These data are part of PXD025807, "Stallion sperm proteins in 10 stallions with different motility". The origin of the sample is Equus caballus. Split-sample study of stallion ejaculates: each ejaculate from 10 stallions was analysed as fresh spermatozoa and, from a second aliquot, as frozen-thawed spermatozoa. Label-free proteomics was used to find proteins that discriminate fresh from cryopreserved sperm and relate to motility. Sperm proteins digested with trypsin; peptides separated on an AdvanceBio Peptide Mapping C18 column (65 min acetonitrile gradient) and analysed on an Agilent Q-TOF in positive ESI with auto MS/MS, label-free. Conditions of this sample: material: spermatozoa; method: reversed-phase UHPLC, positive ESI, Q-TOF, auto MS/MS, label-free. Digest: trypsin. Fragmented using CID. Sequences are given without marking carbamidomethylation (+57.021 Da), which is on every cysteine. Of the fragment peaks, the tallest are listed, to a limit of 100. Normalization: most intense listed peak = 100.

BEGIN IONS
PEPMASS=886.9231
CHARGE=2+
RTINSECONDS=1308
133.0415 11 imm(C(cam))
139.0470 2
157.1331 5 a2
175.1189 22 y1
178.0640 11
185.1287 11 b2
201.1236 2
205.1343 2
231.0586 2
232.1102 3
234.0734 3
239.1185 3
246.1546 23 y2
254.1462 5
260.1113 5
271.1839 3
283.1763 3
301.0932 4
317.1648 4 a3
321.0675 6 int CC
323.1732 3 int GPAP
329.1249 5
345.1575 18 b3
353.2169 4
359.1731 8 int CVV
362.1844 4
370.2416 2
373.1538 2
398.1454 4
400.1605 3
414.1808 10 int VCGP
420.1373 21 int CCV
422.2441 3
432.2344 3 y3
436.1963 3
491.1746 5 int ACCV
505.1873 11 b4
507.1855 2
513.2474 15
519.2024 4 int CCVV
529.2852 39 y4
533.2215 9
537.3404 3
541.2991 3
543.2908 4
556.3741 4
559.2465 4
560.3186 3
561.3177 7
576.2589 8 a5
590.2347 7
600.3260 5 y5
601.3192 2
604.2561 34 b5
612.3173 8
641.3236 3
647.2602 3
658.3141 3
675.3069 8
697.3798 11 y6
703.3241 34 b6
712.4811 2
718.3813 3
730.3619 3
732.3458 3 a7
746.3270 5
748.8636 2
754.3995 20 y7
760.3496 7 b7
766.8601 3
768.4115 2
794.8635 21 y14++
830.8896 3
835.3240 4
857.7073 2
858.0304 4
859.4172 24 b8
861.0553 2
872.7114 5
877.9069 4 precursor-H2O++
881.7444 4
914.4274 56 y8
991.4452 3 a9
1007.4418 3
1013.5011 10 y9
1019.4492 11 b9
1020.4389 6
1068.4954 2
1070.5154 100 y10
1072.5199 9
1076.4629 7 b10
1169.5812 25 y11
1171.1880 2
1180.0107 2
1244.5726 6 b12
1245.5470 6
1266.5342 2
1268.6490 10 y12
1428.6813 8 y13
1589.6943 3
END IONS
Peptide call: LACCVVGVCGPAPWAR - 99%
PTMs: only the fixed ones; Monoisotopic mass: 1771.8320 Da; Precursor mass error: -0.2 ppm; Share of listed intensity explained: 71%; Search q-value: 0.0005; Protein match: Superoxide dismutase [Cu-Zn] (SOD3, A0A9L0SUY6); Location: 261-276; Protein's organism: Equus caballus; Order taken from the database: L1-A2